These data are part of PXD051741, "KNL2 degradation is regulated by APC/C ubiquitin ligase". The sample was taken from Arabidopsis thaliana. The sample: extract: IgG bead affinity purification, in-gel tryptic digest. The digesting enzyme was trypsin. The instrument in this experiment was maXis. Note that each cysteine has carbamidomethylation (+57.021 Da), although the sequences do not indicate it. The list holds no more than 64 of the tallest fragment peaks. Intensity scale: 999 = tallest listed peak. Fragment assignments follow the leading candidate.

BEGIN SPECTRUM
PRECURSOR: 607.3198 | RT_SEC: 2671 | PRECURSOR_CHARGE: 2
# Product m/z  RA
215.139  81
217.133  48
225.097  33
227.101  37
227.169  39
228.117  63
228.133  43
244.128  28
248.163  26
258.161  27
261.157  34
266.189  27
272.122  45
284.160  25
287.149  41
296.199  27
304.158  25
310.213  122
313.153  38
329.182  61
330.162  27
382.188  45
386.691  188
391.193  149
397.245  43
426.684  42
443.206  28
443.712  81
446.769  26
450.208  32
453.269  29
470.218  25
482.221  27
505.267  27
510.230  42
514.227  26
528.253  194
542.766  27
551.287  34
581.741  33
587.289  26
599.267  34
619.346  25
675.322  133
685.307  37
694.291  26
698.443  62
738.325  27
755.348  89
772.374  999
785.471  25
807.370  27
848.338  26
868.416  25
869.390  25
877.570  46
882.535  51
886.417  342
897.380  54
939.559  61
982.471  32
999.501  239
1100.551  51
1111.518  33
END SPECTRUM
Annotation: 304.158 (y2) | 391.193 (y3) | 528.253 (y4) | 675.322 (y5) | 772.374 (y6) | 386.691 (y6++) | 886.417 (y7) | 443.712 (y7++) | 999.501 (y8) | 1100.551 (y9) | 215.139 (b2) | 755.348 (y6-NH3) | 869.390 (y7-NH3) | 982.471 (y8-NH3) | 310.213 (b3-H2O) | 225.097 (internal HS) | 228.133 (internal LN) | 329.182 (internal TLN) | 382.188 (internal PFH)
Putative peptide: LTLNPFHSER
Chance of being right: 99%
Molecular formula: C54H84N16O16; Calculated mass: 1212.6251 Da; Matched intensity: 65%; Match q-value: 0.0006; Residues the ladder does not order: E9-R10